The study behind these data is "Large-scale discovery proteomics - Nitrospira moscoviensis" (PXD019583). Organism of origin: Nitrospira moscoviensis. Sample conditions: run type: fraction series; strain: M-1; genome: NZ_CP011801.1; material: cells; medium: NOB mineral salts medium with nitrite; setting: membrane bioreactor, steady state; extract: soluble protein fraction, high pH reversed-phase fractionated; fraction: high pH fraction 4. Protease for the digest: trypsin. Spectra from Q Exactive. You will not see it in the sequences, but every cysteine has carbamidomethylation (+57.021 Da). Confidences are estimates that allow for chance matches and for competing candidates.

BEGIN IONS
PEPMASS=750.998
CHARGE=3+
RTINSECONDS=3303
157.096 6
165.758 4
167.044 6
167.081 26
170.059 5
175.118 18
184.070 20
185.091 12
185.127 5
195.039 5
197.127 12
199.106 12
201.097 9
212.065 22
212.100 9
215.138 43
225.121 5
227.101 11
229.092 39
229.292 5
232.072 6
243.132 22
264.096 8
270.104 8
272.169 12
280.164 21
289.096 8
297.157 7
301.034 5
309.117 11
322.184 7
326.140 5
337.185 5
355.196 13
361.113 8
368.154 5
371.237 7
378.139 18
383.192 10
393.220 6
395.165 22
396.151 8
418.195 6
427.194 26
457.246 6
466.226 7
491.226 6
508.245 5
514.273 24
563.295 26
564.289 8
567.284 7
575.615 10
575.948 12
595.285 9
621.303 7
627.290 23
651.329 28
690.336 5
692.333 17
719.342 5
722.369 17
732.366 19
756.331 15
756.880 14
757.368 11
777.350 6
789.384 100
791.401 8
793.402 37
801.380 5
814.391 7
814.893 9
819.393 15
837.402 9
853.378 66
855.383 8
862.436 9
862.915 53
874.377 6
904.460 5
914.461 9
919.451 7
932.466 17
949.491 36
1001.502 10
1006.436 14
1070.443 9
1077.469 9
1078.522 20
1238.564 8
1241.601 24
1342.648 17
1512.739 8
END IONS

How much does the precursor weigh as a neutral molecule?
Mass (neutral) 2249.972 Da, computed as (m/z − 1.00728) × 3.

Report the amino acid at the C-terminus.
Arginine, i.e. R.

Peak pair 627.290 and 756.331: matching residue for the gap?
The gap amounts to 129.041; the matching residue is glutamate (E) at residue mass 129.043.

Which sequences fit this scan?
ELIEQHSLCAGCPESM[Oxidation]AFR (confidence 99%)

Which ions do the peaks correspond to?
y1 175.12
a2 215.14
b2-18 225.12
b2 243.13
int. CAG 289.10
y2 322.18
y3 393.22
int. EQH 395.17
y7-18(2+) 418.20
y7(2+) 427.19
int. IEQH 508.25
y5 627.29
y6-64 692.33
b6-18 732.37
y6 756.33
y7-64 789.38
b7-18 819.39
b7 837.40
y7 853.38
b8-18 932.47
y9-64 1006.44
y9 1070.44
y10-64 1077.47
b11 1238.56

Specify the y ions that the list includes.
y1, y2, y3, y5, y6, y7 and y9.

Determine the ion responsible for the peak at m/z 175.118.
The ion at m/z 175.118 is y1, corresponding to the last residue (R), charge 1+.